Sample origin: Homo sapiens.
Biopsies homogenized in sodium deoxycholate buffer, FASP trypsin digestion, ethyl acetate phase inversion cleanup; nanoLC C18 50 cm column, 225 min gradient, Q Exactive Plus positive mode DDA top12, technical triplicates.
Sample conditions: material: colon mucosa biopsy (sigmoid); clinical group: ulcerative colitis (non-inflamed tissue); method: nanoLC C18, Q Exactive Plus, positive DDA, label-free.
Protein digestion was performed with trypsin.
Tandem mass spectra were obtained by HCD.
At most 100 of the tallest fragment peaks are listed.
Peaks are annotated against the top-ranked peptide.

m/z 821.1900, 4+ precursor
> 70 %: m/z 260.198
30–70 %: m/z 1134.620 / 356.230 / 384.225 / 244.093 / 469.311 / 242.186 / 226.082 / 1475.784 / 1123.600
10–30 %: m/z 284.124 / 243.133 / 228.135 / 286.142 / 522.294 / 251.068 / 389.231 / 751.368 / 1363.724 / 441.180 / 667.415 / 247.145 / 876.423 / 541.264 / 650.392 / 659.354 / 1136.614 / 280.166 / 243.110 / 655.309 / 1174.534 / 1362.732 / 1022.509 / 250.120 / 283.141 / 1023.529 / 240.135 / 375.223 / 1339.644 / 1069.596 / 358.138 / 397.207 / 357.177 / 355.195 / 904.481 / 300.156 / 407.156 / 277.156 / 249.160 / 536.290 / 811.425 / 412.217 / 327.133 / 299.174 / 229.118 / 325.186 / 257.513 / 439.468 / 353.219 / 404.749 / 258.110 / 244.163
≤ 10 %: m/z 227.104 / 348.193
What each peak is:
y2+	260.198
y9+	1134.620
b3+	356.230
b4+	469.311
b2+	242.186
b10+	1123.600
y4+	522.294
y11+ isotope	1363.724
internal NYY	441.180
b6+	667.415
internal PTVNE	541.264
y5+	650.392
internal PTVNEN	655.309
y11+	1362.732
y3+	375.223
internal NEN	358.138
internal ENL	357.177
internal ENY	407.156
y13-NH3++	811.425
internal PTVN	412.217
internal NIP	325.186
Top candidate: LKNIPTVNENLENYYLEVNQLEKFDIK picked at isotope +1 - 0.85
Modifications: none; Calculated monoisotopic mass: 3279.7027 Da; Share of listed intensity explained: 43%; Bonds covered: 11 of 26; From protein: Lumican (LUM, P51884); Residues: 266-292; Order taken from the database: L1-K2, P5-T6, V7-N10, L11-L16, E17-V18, N19-E22, I26-K27